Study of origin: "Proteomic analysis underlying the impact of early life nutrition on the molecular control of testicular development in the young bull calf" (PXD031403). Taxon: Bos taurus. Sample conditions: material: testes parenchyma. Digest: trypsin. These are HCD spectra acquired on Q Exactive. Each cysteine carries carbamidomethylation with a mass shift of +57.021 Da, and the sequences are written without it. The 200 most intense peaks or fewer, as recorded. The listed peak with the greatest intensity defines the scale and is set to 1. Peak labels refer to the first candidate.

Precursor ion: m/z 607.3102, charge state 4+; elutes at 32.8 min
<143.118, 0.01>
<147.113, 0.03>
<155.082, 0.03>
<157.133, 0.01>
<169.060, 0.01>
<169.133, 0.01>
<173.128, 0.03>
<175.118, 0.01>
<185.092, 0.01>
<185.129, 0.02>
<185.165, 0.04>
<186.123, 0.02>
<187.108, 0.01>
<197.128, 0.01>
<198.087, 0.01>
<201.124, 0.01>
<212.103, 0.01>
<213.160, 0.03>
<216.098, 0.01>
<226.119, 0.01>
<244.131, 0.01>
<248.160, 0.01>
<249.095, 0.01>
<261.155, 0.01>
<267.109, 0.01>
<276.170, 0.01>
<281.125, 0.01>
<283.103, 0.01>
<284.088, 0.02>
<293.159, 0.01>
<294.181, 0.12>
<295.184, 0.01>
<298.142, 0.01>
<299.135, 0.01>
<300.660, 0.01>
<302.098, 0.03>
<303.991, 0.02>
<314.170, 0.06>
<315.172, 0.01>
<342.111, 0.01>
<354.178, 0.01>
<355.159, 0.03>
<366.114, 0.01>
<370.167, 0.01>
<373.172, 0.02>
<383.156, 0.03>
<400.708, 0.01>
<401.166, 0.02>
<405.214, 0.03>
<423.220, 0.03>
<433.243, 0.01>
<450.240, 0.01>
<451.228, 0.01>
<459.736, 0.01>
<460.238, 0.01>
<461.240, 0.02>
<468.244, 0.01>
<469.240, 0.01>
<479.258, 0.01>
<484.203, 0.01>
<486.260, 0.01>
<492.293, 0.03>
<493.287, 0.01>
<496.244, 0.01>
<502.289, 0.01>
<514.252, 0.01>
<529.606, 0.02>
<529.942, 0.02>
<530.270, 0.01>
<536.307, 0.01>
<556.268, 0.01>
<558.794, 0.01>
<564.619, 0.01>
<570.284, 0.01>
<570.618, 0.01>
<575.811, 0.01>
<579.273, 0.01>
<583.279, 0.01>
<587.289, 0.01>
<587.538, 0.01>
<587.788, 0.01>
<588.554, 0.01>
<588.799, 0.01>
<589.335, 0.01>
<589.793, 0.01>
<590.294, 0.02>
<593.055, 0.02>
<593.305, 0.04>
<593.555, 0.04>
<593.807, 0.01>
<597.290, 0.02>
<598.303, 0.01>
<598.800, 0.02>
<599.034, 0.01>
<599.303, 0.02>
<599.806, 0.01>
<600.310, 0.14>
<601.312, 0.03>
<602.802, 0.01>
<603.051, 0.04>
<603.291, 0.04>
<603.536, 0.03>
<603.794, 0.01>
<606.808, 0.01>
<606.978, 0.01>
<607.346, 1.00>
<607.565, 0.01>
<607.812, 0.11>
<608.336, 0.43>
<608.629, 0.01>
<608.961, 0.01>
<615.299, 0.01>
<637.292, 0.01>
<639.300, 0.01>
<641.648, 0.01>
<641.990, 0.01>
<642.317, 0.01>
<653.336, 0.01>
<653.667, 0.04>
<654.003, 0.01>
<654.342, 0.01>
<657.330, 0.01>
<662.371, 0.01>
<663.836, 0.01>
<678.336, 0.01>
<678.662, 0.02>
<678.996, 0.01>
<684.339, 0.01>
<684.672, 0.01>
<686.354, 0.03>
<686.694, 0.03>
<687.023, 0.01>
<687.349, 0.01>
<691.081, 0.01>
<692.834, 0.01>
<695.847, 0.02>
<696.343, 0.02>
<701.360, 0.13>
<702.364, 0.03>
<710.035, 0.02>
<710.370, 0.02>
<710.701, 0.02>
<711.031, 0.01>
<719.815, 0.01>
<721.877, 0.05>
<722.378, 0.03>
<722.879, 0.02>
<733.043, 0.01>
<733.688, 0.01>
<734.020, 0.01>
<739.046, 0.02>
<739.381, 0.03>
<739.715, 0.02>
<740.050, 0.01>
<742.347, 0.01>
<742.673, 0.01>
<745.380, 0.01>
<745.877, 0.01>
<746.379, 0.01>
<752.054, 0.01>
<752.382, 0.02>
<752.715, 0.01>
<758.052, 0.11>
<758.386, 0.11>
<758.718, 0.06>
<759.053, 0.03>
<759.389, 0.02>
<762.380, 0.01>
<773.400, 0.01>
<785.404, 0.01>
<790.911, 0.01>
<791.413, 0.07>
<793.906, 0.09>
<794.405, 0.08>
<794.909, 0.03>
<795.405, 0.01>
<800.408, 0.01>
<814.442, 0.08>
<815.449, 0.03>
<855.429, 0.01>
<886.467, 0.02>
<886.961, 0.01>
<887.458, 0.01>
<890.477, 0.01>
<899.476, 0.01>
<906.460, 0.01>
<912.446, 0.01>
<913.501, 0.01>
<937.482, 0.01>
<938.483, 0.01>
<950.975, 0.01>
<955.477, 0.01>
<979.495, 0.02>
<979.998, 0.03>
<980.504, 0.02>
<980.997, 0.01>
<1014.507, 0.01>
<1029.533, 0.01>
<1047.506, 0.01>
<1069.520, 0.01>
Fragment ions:
y1: 147.113
y2: 248.160
y7++: 459.736
y8: 1047.506
y10++: 639.300
y11++: 695.847
y12++: 745.380
y13++: 793.906
y13+++: 529.606
y15++: 886.467
y17++: 979.495
y17+++: 653.336
y18+++: 686.354
y19+++: 710.035
y20+++: 739.046
y21+++: 758.052
y22++++: 593.055
b2: 155.082
b3: 212.103
b4: 299.135
b6: 469.240
b11: 937.482
b20+++: 684.339
y4-H2O++: 244.131
b4-H2O: 281.125
b6-H2O: 451.228
b8-H2O: 637.292
parent-H2O++++: 602.802
parent-NH3++++: 603.051
internal GSA-H2O: 198.087
internal GSA: 216.098
y7++ isotope: 460.238
y13+++ isotope: 529.942
y22++++ isotope: 593.305
y22++++ 2nd isotope: 593.555
y22++++ 3rd isotope: 593.807
b20+++ isotope: 684.672
y18+++ isotope: 686.694
y18+++ 2nd isotope: 687.023
y11++ isotope: 696.343
y19+++ isotope: 710.370
y19+++ 2nd isotope: 710.701
y19+++ 3rd isotope: 711.031
y20+++ isotope: 739.381
y20+++ 2nd isotope: 739.715
y20+++ 3rd isotope: 740.050
y12++ isotope: 745.877
y12++ 2nd isotope: 746.379
y21+++ isotope: 758.386
y21+++ 2nd isotope: 758.718
y21+++ 3rd isotope: 759.053
y13++ isotope: 794.405
y13++ 2nd isotope: 794.909
y13++ 3rd isotope: 795.405
y15++ isotope: 886.961
y15++ 2nd isotope: 887.458
b11 isotope: 938.483
y17++ isotope: 979.998
y17++ 2nd isotope: 980.504
y17++ 3rd isotope: 980.997
Putative IDs:
#1 GPGSAVGEGKPVLTEEERQEQTK (confidence 99%)
Modified residues: none; Mass error: +1.3 ppm; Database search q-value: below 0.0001; Protein: UBX domain-containing protein 1 (UBXN1, Q32KW2); Position in protein: 74-96; Species: Bos taurus